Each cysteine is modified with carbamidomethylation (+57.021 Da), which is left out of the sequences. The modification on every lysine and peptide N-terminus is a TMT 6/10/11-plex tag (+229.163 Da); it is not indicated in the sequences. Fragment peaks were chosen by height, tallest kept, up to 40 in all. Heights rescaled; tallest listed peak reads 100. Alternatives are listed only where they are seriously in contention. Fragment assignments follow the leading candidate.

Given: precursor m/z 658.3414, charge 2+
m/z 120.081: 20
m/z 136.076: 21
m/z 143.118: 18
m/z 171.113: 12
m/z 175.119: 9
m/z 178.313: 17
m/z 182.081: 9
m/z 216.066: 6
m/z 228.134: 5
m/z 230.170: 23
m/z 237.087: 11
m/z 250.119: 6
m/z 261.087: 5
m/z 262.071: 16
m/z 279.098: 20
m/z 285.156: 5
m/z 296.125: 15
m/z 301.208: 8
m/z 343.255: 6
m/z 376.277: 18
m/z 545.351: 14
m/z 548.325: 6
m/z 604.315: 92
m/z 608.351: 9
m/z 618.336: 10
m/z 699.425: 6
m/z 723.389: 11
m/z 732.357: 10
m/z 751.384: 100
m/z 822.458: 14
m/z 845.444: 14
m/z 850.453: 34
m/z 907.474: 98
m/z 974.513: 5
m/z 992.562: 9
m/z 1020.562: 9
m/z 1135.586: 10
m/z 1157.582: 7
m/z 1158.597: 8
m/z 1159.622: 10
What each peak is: 182.081 is y(1), 296.125 is y(2), 301.208 is b(1), 604.315 is b(4), 751.384 is b(5), 850.453 is b(6), 907.474 is b(7), 1020.562 is b(8), 279.098 is y(2)-NH3, 723.389 is a(5), 822.458 is a(6), 992.562 is a(8), 143.118 is internal-GL-CO, 171.113 is internal-GL, 228.134 is internal-LN, 285.156 is internal-GLN, 120.081 is F immonium, 136.076 is Y immonium, 230.170 is whole tag
Peptide: ASTDFVGLNY (firm)
Modifications: only the fixed ones | Formula: C57[13C]4H91N12[15N]O19 | Error: +1.8 ppm | Cleavages seen: 7 of 9 | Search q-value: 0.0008 | Order taken from the database: S2-D4

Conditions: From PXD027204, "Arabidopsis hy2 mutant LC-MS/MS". The sample originates from Arabidopsis thaliana. Experimental condition: strain: Col-4; material: seedlings; genotype: wild type; medium: half-strength Murashige and Skoog, 1% sucrose, agar; fraction: 5. The proteins had been digested by trypsin. The mass spectrometer used was Orbitrap Fusion Lumos, with HCD as the fragmentation method.